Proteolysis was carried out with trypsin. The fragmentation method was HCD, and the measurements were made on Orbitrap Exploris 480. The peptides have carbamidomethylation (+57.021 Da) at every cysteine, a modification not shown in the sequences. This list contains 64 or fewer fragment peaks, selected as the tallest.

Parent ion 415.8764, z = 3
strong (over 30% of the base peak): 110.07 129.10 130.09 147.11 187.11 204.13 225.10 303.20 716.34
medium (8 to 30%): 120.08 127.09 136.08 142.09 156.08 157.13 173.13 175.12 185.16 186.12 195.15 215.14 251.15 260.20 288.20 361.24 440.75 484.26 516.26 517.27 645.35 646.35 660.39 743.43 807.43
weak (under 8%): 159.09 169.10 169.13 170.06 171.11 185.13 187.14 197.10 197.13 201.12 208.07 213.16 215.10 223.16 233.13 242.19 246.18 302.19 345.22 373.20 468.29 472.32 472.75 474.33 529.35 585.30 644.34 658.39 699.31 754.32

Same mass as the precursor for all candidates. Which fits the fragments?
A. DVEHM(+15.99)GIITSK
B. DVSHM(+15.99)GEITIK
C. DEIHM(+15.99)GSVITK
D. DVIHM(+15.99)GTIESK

B = DVSHM(+15.99)GEITIK. b and y ions matched in the spectrum: 3 for A, 10 for B, 2 for C and 3 for D.

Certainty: 0.99
Explained peaks: H immonium 110.07 | y1-H2O+ 129.10 | y1-NH3+ 130.09 | y1+ 147.11 | a2+ 187.11 | b2+ 215.10 | y2-H2O+ 242.19 | y2+ 260.20 | y5++ 302.19 | y3+ 361.24 | y8-CH4SO++ 440.75 | y8++ 472.75 | y4+ 474.33 | y9-CH4SO++ 484.26 | y9++ 516.26 | y6+ 660.39 | y7-CH4SO+ 743.43 | y7+ 807.43